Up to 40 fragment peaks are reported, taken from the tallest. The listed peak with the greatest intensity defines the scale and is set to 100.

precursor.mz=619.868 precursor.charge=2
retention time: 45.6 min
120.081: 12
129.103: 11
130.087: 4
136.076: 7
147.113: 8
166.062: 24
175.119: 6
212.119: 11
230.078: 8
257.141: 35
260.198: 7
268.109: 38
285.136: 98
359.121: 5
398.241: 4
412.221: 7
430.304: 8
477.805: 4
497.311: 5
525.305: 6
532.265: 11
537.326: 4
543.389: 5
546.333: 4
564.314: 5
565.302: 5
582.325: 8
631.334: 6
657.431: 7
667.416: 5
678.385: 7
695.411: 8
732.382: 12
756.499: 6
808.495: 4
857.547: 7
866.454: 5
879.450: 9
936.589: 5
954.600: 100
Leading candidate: FHPTVNLGILK
Certainty: 99%
Also possible: none in contention
Elemental formula: C59H95N15O14
Bond coverage: 10 of 10
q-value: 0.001
Measured neutral mass: 1237.721 Da
Stretches of unproven order: none
Identified fragments: imm F 120.08, y1-H2O 129.10, y1-NH3 130.09, y1 147.11, a2 257.14, y2 260.20, b2 285.14, NLGI internal 398.24, PTVN internal 412.22, y4 430.30, y9^2 477.81, PTVNL internal 525.31, y10-H2O^2 537.33, y5 543.39, y10^2 546.33, PTVNLG internal 582.33, y6 657.43, y7 756.50, y8 857.55, b8 866.45, y9-H2O 936.59, y9 954.60

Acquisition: Conditions of this sample: organism: Pseudodiploria strigosa; material: coral nubbin (tissue with skeleton). Digestion of the proteins employed trypsin. The instrument was Orbitrap Fusion Lumos.